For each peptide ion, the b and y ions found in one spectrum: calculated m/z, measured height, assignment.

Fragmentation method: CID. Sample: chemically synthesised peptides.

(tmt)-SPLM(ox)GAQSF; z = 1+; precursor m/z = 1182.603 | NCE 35
509.235 1 y5
527.339 17 b3
656.271 4 y6
674.374 12 b4
731.396 7 b5
802.433 80 b6
866.408 100 y8
930.492 40 b7
1017.524 37 b8

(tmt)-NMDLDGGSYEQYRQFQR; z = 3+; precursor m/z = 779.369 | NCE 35
303.178 1 y2
344.213 3 b1
450.246 2 y3
475.254 3 b2
513.267 10 y7++
578.305 5 y4
590.281 25 b3
659.320 3 y9++
703.365 6 b4
731.347 2 y11++
734.406 1 y5
759.858 100 y12++
817.371 7 y13++
818.392 39 b5
873.913 21 y14++
875.413 2 b6
879.901 3 b13++
931.427 5 y15++
932.435 5 b7
943.931 3 b14++
996.947 7 y16++
1017.465 4 b15++
1019.467 4 b8
1081.494 17 b16++
1182.530 2 b9
1311.572 4 b10

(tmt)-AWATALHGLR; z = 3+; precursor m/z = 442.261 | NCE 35
175.119 6 y1
241.645 51 y4++
288.203 3 y2
298.187 13 y5++
301.207 2 b1
333.706 13 y6++
345.224 65 y3
384.230 7 y7++
419.748 2 y8++
482.283 100 y4
487.287 4 b2
490.779 24 b7++
512.788 2 y9++
519.290 9 b8++
558.324 20 b3
575.832 6 b9++
595.367 28 y5
659.371 15 b4
666.405 15 y6
730.409 46 b5
767.452 3 y7
843.493 31 b6

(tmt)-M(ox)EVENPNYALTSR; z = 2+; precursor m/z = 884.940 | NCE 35
363.199 7 y3
377.206 13 b1
476.283 7 y4
506.248 27 b2
547.320 13 y5
605.317 20 b3
710.383 13 y6
734.359 60 b4
824.426 33 y7
848.402 53 b5
921.479 87 y8
1035.522 100 y9
1059.498 13 b7
1164.564 47 y10
1222.561 13 b8
1263.633 60 y11
1293.598 13 b9
1392.675 33 y12
1406.682 13 b10
1594.762 13 b12

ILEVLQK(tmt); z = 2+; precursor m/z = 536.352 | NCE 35
227.175 14 b2
356.218 17 b3
358.747 2 y4++
376.276 60 y1
423.268 19 y5++
455.286 33 b4
479.810 8 y6++
504.334 100 y2
568.370 48 b5
617.418 51 y3
696.429 28 b6
716.487 16 y4
845.529 10 y5

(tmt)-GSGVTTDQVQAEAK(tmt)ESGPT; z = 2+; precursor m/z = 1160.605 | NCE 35
374.224 3 b2
431.245 5 b3
530.314 13 b4
631.361 12 b5
673.362 2 y11++
732.409 9 b6
737.391 2 y12++
794.904 2 y13++
845.428 8 y14++
847.436 100 b7
895.952 4 y15++
916.002 35 b14++
918.509 38 y7
945.486 11 y16++
973.997 8 y17++
975.494 28 b8
980.523 67 b15++
1017.513 5 y18++
1024.039 39 b16++
1047.552 28 y8
1052.550 59 b17++
1074.563 27 b9
1101.076 30 b18++
1118.589 24 y9
1202.621 21 b10
1246.648 16 y10
1273.659 14 b11
1345.716 18 y11
1402.701 24 b12
1473.775 41 y12
1588.802 8 y13
1689.849 5 y14
1790.897 8 y15
1946.987 3 y17

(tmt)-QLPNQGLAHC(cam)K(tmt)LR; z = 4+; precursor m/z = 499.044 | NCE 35
175.119 2 y1
314.855 3 y5+++
323.234 7 y3++
338.534 7 y6+++
358.229 8 b1
376.229 6 y7+++
395.236 9 y8+++
403.249 6 y4++
437.922 5 y9+++
471.313 68 b2
475.936 4 y10+++
507.297 50 y6++
508.287 28 y11+++
545.982 4 y12+++
563.839 17 y7++
568.366 1 b3
569.324 4 b11+++
592.350 100 y8++
594.838 2 b9++
607.019 5 b12+++
656.379 26 y9++
682.409 7 b4
713.401 11 y10++
761.927 2 y11++
810.467 2 b5
867.489 3 b6

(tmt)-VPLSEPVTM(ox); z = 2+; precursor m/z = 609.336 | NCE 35
267.101 30 y2
329.239 15 b1
463.222 90 y4
539.375 10 b3
592.265 6 y5
626.407 6 b4
679.297 4 y6
755.450 100 b5
889.434 19 y8
951.571 63 b7
1052.619 25 b8

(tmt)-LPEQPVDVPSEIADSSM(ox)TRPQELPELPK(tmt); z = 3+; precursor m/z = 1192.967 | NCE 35
343.254 10 b1
376.276 10 y1
473.328 31 y2
569.350 14 b3
586.413 14 y3
697.408 21 b4
718.427 10 y10++
768.951 7 y11++
812.508 31 y5
893.529 7 b6
925.592 10 y6
929.501 69 y14++
1008.556 69 b7
1022.533 14 y16++
1079.075 21 y17++
1107.625 31 b8
1143.596 7 y18++
1149.578 24 b19++
1182.693 3 y8
1204.677 7 b9
1235.638 34 y20++
1279.746 7 y9
1285.173 100 y21++
1326.655 10 b22++
1342.686 7 y22++
1383.197 7 b23++
1392.220 3 y23++
1420.752 10 b11
1435.847 3 y10
1440.747 48 y24++
1496.245 34 b25++
1504.776 3 y25++
1552.787 34 b26++
1617.824 90 y27++
1683.930 3 y12
1719.900 28 b14

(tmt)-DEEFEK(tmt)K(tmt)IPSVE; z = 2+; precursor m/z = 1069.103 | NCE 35
345.197 3 b1
431.214 2 y4
474.240 2 b2
603.282 4 b3
629.910 3 y7++
694.432 1 y8++
750.351 3 b4
767.966 5 y9++
797.458 64 b7++
832.487 4 y10++
854.000 100 b8++
879.393 7 b5
897.008 24 y11++
901.556 4 y6
902.527 5 b9++
946.043 17 b10++
995.577 21 b11++
1236.651 5 b6
1258.813 7 y7
1387.856 2 y8
1534.925 2 y9
1593.909 3 b7
1663.967 1 y10
1706.993 6 b8
1793.010 1 y11

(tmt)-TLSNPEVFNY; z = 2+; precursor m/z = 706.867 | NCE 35
296.124 15 y2
443.193 36 y3
444.302 16 b2
531.334 5 b3
542.261 8 y4
645.377 39 b4
768.356 20 y6
871.472 25 b6
882.399 2 y7
969.431 2 y8
970.541 100 b7
1117.609 33 b8

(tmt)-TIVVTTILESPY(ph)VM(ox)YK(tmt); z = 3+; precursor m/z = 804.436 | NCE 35
270.173 2 y2++
331.218 5 b1
343.691 18 y3++
376.276 56 y1
393.225 2 y4++
444.302 3 b2
539.339 12 y2
543.370 13 b3
563.266 100 y6++
606.782 98 y7++
642.439 17 b4
671.304 18 y8++
686.374 23 y3
727.846 14 y9++
743.486 11 b5
784.388 39 y10++
785.443 55 y4
834.911 4 y11++
844.534 10 b6
885.435 9 y12++
957.618 19 b7
984.504 8 y14++
1028.473 9 y5
1041.046 4 y15++
1070.702 26 b8
1125.525 55 y6
1199.745 46 b9
1212.557 24 y7
1286.777 39 b10
1341.600 5 y8
1454.684 5 y9

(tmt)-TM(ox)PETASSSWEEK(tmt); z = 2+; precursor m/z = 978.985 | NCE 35
331.218 20 b1
376.276 34 y1
478.253 22 b2
505.318 40 y2
634.361 21 y3
704.349 12 b4
740.362 5 y11++
805.396 13 b5
813.880 6 y12++
820.440 18 y4
876.433 12 b6
907.472 25 y5
963.465 10 b7
994.504 23 y6
1050.497 5 b8
1081.536 38 y7
1137.530 3 b9
1152.573 30 y8
1253.621 44 y9
1323.609 4 b10
1382.664 4 y10
1452.651 14 b11
1479.716 100 y11
1581.694 16 b12
1626.752 8 y12